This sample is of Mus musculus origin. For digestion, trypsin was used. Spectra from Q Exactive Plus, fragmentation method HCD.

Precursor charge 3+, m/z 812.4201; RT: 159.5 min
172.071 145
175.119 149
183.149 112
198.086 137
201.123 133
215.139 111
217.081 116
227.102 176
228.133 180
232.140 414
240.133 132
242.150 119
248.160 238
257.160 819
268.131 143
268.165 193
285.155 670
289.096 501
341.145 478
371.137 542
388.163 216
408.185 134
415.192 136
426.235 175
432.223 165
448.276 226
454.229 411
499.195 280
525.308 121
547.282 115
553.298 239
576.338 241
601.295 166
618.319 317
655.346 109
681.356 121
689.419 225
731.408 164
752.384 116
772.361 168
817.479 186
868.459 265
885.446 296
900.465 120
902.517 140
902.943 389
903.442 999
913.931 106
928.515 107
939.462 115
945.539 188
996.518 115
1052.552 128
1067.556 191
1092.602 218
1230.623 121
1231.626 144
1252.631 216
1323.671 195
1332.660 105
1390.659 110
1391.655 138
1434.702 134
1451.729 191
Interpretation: (cam)-NLFPENLVQAC(cam)FQQIQTVTK
Confidence in the match: very likely
Modifications: carbamidomethylation on the N-terminus and carbamidomethylation on C11; Formula: C108H171N29O33S; Calculated mass: 2434.2315 Da; Explained intensity: 42%; Cleavages seen: 15 of 19; Protein match: Excitatory amino acid transporter 2 (Slc1a2, P43006); Location: 174-193; Taxon: Mus musculus; Measured neutral mass: 2434.238 Da; Order not shown by the fragments: P4-N6, T17-V18, T19-K20
Assignments: a2 = 257.160, b2 = 285.155, int. PEN = 341.145, int. PENL = 454.229, b7 = 885.446, y5 = 576.338, int. PENLV = 553.298, y2 = 248.160, y4 = 448.276, y6 = 689.419, y9 = 1092.602, y10 = 1252.631, y11 = 1323.671, y12 = 1451.729, y8 = 945.539, y7 = 817.479, b6 = 772.361, b3 = 432.223, b1 = 172.071, b2-NH3 = 268.131, y12-NH3 = 1434.702, int. PENLVQ = 681.356, y8-NH3 = 928.515